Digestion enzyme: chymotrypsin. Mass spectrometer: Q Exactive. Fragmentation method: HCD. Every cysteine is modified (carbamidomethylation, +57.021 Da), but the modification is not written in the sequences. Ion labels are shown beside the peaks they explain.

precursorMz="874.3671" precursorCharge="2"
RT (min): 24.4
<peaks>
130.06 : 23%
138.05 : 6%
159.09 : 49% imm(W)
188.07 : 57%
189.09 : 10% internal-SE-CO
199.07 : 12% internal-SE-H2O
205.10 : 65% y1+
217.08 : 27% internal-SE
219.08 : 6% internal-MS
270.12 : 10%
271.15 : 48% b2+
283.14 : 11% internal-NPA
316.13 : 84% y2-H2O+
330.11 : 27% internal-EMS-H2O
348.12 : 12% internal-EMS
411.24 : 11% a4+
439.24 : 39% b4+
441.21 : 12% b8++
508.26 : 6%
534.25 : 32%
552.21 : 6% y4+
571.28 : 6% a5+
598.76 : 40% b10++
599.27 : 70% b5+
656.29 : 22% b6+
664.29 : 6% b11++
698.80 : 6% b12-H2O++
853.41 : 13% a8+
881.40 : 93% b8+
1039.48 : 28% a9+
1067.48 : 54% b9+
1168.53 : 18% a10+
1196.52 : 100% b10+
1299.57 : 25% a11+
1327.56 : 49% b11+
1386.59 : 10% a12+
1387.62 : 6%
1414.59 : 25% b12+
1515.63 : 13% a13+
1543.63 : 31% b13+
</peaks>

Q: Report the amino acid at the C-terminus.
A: That is tryptophan (W).

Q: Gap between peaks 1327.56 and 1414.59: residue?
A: It works out to 87.03, which fits serine (S) (residue mass 87.03).

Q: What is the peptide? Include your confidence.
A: RNPACGPQWEMSEW, probability 99%

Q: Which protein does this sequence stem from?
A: ADAMTS-like protein 2 (Adamtsl2, Q7TSK7), residues 687 to 700.

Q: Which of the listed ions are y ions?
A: y1 and y4.